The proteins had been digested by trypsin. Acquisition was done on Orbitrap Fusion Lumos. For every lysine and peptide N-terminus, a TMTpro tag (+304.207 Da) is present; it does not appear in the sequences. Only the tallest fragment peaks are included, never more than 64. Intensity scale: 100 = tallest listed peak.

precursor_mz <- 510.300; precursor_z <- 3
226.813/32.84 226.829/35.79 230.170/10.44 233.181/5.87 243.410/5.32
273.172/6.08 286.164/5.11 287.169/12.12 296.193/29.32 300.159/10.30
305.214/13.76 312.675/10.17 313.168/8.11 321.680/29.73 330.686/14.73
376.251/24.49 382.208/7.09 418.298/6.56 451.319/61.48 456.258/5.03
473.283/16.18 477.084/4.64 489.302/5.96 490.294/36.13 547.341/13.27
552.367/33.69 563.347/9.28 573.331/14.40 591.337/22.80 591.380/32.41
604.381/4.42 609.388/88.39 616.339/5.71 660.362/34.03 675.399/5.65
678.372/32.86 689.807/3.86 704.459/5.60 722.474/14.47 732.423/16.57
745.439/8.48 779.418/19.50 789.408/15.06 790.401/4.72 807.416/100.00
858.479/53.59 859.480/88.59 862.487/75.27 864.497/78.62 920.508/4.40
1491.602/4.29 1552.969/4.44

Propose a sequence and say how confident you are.
* ANTSEIGTK - 99%

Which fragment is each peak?
807.42 = b(5), 609.39 = y(3), 451.32 = y(1), 490.29 = b(2), 660.36 = b(4)-H2O, 552.37 = y(2), 678.37 = b(4), 591.38 = y(3)-H2O, 296.19 = y(3)-H2O++, 376.25 = b(1), 591.34 = b(3), 779.42 = a(5), 789.41 = b(5)-H2O, 722.47 = y(4), 573.33 = b(3)-H2O, 305.21 = whole tag, 563.35 = a(3), 704.46 = y(4)-H2O, 920.51 = b(6)

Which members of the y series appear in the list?
y1, y2, y3 and y4.

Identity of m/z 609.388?
m/z: 609.388 | Ion: y(3) | Description: the last 3 residues (GTK), charge 1+

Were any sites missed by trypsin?
None.